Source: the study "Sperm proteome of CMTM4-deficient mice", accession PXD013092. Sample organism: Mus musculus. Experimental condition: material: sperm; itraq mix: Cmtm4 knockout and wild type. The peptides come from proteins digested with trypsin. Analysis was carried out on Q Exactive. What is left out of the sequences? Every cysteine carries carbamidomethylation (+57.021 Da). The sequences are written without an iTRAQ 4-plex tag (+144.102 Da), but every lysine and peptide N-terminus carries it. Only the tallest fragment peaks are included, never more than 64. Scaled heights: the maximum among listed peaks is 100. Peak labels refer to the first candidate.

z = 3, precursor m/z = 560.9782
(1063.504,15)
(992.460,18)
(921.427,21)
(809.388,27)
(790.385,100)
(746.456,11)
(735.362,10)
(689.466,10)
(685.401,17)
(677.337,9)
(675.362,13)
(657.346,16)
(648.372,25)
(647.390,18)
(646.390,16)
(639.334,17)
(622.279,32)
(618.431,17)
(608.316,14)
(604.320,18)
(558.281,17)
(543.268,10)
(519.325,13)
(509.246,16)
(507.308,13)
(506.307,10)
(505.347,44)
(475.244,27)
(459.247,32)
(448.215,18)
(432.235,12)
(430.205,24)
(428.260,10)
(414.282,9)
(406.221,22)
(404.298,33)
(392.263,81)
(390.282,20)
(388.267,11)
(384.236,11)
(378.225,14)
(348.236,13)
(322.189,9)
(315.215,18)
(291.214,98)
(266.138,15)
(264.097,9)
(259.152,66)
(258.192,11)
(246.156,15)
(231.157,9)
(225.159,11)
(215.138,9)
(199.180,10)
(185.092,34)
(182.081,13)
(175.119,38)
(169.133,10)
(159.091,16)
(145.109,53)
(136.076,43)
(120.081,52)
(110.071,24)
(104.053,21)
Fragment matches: 104.053 [imm. M]; 145.109 [whole tag]; 159.091 [imm. W]; 246.156 [b1]; 291.214 [y1]; 392.263 [y2]; 430.205 [int WTAA]; 432.235 [b2]; 505.347 [y3]; 604.320 [b4]; 618.431 [y4]; 657.346 [b5-H2O]; 675.362 [b5]; 689.466 [y5]; 790.385 [b6]; 921.427 [b7]; 992.460 [b8]; 1063.504 [b9]
Candidate sequences:
1. TWTAADMAALITK [high]
Formula: C70[13C]6H125N17[15N]2O21S
Calculated mass: 1679.9160 Da
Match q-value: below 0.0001
Observed mass: 1679.913 Da